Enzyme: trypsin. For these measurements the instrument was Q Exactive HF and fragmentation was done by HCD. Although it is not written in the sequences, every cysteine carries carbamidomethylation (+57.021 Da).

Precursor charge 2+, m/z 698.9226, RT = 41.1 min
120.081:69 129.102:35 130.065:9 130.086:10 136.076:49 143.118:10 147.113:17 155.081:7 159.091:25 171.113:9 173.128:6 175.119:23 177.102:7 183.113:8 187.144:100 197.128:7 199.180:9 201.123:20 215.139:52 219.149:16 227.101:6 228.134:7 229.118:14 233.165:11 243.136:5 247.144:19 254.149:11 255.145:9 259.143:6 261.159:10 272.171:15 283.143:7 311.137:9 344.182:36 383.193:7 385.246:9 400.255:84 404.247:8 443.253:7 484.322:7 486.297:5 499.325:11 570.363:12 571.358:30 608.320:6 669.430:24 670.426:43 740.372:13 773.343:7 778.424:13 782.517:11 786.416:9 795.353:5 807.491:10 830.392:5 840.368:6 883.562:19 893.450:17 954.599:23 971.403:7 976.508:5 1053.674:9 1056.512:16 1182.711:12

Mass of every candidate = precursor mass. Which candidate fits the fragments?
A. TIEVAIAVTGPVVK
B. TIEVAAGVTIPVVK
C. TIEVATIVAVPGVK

Option C.

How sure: firm
What each peak is:
y1: 147.113
y4: 400.255
y5: 499.325
y6: 570.363
y7: 669.430
y8: 782.517
y9: 883.562
y10: 954.599
y11: 1053.674
y12: 1182.711
b2: 215.139
b3: 344.182
b4: 443.253
y1-H2O: 129.102
y1-NH3: 130.086
b2-H2O: 197.128
a2: 187.144
int(VPG): 254.149
int(VATI): 385.246